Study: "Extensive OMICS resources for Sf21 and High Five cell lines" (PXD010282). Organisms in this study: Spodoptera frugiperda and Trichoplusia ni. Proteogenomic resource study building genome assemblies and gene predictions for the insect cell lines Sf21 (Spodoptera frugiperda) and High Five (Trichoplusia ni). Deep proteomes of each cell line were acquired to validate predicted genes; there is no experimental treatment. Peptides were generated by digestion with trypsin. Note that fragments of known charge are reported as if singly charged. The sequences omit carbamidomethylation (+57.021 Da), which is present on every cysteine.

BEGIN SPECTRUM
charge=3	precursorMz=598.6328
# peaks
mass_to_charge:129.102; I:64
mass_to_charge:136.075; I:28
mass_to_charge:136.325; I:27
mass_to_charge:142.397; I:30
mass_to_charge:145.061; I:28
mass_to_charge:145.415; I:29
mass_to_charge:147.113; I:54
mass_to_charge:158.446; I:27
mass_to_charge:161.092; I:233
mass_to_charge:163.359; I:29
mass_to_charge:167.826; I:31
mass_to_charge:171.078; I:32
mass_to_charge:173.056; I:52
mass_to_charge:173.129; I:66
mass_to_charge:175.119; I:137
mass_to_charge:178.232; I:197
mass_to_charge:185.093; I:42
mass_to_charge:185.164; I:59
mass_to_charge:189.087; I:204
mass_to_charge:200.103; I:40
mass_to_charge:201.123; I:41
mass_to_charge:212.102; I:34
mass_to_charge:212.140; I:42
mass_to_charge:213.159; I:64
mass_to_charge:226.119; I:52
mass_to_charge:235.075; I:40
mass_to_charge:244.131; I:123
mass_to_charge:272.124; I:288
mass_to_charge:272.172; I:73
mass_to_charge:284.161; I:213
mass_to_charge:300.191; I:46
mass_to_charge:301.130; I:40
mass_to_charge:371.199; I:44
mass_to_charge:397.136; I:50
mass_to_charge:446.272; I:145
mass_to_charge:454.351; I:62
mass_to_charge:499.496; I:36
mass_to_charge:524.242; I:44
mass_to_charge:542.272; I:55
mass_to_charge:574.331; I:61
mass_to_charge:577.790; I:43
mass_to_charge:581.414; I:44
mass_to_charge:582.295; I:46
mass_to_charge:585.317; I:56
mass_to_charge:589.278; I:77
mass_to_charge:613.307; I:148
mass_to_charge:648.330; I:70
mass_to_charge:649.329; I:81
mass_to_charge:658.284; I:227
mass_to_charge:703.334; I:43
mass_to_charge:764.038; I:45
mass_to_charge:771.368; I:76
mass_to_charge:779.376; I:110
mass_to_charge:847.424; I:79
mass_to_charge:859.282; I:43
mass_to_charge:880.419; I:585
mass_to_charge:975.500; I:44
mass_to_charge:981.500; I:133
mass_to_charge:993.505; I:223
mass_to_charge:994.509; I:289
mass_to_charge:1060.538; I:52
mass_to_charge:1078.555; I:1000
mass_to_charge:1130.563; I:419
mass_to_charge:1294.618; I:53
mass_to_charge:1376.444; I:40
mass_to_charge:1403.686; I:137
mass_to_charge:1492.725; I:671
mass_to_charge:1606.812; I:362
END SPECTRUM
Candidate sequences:
#1 TSLAQYHLTMSDATVR (99%)
Molecular formula: C76H124N22O26S
Precursor error: -0.7 ppm
Share of listed intensity explained: 41%
Cleavages seen: 9 of 15
Precursor neutral mass: 1792.877 Da
Annotation:
mz,ion
136.075,imm(Y)
161.092,a2
171.078,b2-H2O
175.119,y1
189.087,b2
284.161,b3-H2O
446.272,y4
542.272,internal-QYHL
648.330,y6
779.376,y7
880.419,y8
975.500,y9-H2O
993.505,y9
1130.563,y10
1403.686,y12-H2O
1492.725,y13